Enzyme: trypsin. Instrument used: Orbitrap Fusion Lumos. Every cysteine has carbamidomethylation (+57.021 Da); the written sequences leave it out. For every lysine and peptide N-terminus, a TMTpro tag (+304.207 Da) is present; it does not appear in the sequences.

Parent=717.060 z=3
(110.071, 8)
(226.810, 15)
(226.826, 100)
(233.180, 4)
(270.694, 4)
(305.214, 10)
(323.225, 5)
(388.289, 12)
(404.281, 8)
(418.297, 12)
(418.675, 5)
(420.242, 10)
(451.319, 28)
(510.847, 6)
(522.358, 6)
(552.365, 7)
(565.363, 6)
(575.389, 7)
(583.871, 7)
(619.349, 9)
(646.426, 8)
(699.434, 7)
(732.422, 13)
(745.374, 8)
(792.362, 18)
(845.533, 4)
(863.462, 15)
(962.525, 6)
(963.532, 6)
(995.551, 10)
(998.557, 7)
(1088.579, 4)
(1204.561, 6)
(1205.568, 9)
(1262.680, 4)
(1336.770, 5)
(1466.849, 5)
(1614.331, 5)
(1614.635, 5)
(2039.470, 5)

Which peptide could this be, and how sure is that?
QADLMVVAGTCFTK
Match probability: 0.99

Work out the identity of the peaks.
305.21 → tag ion
451.32 → y1
552.37 → y2
619.35 → b3
699.43 → y3
732.42 → b4
863.46 → b5
962.53 → b6
963.53 → b6 iso1
1088.58 → y7